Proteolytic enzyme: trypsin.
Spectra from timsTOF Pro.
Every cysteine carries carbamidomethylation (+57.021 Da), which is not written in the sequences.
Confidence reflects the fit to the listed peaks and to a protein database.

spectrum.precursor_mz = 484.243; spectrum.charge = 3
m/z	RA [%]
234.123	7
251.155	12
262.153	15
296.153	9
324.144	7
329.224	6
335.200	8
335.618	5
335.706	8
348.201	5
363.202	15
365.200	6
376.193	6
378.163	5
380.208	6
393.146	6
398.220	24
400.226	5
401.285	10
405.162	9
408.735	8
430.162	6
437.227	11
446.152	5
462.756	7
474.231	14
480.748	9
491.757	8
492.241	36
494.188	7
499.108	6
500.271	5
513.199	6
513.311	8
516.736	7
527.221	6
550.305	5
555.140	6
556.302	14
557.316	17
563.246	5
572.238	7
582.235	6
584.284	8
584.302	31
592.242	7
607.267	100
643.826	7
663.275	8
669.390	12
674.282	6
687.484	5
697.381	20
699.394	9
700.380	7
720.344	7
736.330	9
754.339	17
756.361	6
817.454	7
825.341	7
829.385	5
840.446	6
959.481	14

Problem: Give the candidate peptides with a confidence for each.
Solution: FLHWLFDETSR
Match confidence: 0.99
Also possible: none

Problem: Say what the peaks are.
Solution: [(607.267, "y5"), (492.241, "y4"), (584.302, "b4"), (398.220, "b3"), (697.381, "b5"), (754.339, "y6"), (262.153, "y2"), (363.202, "y3"), (474.231, "y4-H2O"), (556.302, "a4"), (959.481, "b7"), (669.390, "a5"), (736.330, "y6-H2O"), (296.153, "HW-CO internal"), (324.144, "HW internal"), (380.208, "b3-H2O")]

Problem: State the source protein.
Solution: Derlin (BJG266_LOCUS19496, A0A814LMA5, Adineta steineri), residues 201 to 211.

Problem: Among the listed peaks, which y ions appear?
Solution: y2, y3, y4, y5 and y6.

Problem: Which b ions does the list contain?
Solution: b3, b4, b5 and b7.